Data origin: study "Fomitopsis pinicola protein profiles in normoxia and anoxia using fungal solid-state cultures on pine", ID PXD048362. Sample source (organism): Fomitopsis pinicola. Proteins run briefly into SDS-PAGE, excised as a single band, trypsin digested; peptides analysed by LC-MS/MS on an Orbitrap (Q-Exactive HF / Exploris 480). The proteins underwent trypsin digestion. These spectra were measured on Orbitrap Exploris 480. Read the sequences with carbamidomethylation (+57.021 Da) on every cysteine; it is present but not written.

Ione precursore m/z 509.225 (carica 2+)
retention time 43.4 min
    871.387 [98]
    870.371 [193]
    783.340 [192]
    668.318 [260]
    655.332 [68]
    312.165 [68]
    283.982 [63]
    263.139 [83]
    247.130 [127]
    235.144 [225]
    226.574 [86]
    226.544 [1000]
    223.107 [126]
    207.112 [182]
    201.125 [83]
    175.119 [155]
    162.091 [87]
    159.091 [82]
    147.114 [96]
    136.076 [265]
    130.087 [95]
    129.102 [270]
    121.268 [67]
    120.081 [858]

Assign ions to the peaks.
mz,ion
175.119,y1 +R
668.318,y5
783.340,y6 +D
870.371,y7 +S
207.112,a2
120.081,immonium F
136.076,immonium Y
159.091,immonium W

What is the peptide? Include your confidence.
FSDGSWYR
Confidence in the match: secure

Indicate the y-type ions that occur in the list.
y1, y5, y6 and y7.

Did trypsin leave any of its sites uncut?
No missed cleavages.

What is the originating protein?
Transcription factor (DAEQUDRAFT_696411, A0A165MPC0, Daedalea quercina), residues 730 to 737; number of other genes with the same peptide: 1.

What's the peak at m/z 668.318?
The peak at m/z 668.318 is the ion y5, which here means the last 5 residues (GSWYR), charge 1+.